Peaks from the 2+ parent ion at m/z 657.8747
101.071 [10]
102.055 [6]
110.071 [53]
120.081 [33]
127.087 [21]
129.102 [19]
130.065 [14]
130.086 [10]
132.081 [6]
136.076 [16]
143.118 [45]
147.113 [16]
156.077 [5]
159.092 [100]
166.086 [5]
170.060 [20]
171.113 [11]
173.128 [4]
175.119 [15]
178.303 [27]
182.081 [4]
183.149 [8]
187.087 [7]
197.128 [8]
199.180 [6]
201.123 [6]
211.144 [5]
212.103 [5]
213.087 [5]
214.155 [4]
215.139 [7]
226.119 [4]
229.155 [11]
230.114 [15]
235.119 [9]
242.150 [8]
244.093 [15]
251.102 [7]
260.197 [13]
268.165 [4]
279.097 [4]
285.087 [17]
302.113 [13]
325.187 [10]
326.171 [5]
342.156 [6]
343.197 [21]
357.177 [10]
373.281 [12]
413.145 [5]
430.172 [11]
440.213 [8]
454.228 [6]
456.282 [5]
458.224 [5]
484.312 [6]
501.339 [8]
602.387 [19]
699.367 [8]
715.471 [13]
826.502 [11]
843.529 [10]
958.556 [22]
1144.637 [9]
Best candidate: AVWDQLTQLLK
Certainty: confident, 99%
Other candidates: -
Modified residues: none
Chemical formula: C61H99N15O17
Monoisotopic mass: 1313.7343 Da
Precursor mass error: +0.4 ppm
Share of listed intensity explained: 47%
Taxon: Scylla paramamosain
Neutral mass: 1313.735 Da
Annotation: imm Q 101.071, y1-H2O 129.102, y1-NH3 130.086, a2 143.118, y1 147.113, imm W 159.092, b2 171.113, y2 260.197, internal QLT-H2O 325.187, internal QLT 343.197, internal DQL 357.177, y3 373.281, internal WDQ 430.172, internal LTQL 456.282, internal DQLT 458.224, y4-NH3 484.312, y4 501.339, y5 602.387, y6 715.471, y7-NH3 826.502, y7 843.529, y8 958.556, y9 1144.637

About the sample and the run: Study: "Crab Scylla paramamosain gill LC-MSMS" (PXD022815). Organism of origin: Scylla paramamosain. Proteins were cut into peptides with trypsin. The measurements used Orbitrap Fusion Lumos as the mass spectrometer and HCD for fragmentation.